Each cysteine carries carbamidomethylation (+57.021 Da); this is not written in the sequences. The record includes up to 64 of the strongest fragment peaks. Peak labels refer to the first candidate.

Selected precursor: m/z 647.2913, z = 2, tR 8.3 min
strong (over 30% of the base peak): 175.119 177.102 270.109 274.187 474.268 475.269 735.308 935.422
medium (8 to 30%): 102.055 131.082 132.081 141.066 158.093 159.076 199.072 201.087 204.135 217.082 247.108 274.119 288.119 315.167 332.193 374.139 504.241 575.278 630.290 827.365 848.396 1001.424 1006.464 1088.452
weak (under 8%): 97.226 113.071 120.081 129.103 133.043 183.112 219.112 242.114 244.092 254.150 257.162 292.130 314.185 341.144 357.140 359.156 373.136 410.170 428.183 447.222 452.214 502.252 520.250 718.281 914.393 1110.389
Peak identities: 204.14 -> y(2), 332.19 -> y(3), 447.22 -> y(4), 504.24 -> y(5), 575.28 -> y(6), 735.31 -> y(7), 848.40 -> y(8), 935.42 -> y(9), 1006.46 -> y(10), 159.08 -> b(2), 288.12 -> b(3), 359.16 -> b(4), 129.10 -> y(1)-H2O, 314.19 -> y(3)-H2O, 315.17 -> y(3)-NH3, 718.28 -> y(7)-NH3, 141.07 -> b(2)-H2O, 270.11 -> b(3)-H2O, 341.14 -> b(4)-H2O, 131.08 -> a(2), 199.07 -> int SE-H2O, 201.09 -> int EA, 217.08 -> int SE, 244.09 -> int DQ, 102.06 -> Imm-E, 133.04 -> Imm-C(cam)
Sequence: ASEASLCAGDQGK - near certain
Chemical formula: C50H84N16O22S | Theoretical neutral mass: 1292.5667 Da | Mass error: +1.1 ppm | Matched intensity: 49% | Bonds covered: 10 of 12 | From protein: Lipoprotein (MXAN_4966, Q1D2K1) | Location: 255-267 | Residues whose order the peaks leave open: A1-S2, G12-K13

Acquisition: The sample is from Myxococcus xanthus DK 1622. Conditions of this sample: strain: DK1622 derivative. Peptides were produced with trypsin as the protease. Instrument | Q Exactive.